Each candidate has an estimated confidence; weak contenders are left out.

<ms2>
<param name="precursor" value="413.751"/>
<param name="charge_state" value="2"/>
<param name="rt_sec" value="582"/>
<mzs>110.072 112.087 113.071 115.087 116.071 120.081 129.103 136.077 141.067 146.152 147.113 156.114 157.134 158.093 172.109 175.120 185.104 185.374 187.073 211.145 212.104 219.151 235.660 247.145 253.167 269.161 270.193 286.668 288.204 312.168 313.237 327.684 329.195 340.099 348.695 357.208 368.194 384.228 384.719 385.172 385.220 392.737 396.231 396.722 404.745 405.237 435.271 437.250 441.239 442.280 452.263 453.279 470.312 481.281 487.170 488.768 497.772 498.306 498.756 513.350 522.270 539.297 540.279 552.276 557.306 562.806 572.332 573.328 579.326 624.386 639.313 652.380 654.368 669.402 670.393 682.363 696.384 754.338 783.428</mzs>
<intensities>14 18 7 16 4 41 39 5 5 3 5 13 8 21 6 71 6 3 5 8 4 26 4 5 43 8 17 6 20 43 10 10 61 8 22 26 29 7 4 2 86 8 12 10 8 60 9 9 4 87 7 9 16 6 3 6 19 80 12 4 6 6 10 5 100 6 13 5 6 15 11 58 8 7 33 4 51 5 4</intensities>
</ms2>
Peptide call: IRDIPGR
How sure: 0.99
Other possibilities: none
Modifications: none | Formula: C35H63N13O10 | Calculated mass: 825.4821 Da | Bonds covered: 5 of 6 | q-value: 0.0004 | Protein match: histidine kinase (DVU_0013, Q72G47) | Protein's organism: Nitratidesulfovibrio vulgaris | Measured neutral mass: 825.487 Da
Peak labels:
ion	m/z
Imm-R-17	112.087
y1-17	158.093
y1	175.120
IP internal	211.145
b2-17	253.167
b2	270.193
y3-17	312.168
y3	329.195
y6-17(2+)	348.695
y6(2+)	357.208
b3-17	368.194
b3	385.220
p-18(2+)	404.745
p-17(2+)	405.237
y4	442.280
a4	470.312
b4-17	481.281
b4	498.306
y5-18	539.297
y5-17	540.279
y5	557.306
a6	624.386
b6	652.380
y6-17	696.384
Probable second peptide in the scan: ADSDYVR/2 at m/z 413.19, with b2 187.073, y3 437.250, y4 552.276, y5 639.313, y6 754.338

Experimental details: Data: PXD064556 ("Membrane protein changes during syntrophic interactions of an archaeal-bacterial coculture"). Species in the dataset: Nitratidesulfovibrio vulgaris str. Hildenborough and Methanococcus maripaludis S2. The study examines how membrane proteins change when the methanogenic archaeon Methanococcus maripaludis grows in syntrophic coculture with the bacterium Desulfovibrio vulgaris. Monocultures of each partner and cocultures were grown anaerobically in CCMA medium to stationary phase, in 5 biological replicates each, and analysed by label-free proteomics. Conditions of this sample: material: whole cells; medium: CCMA medium, anaerobic, 37 °C; time: stationary phase. The sample was digested using trypsin. Spectra from Orbitrap Exploris 480, fragmentation method HCD.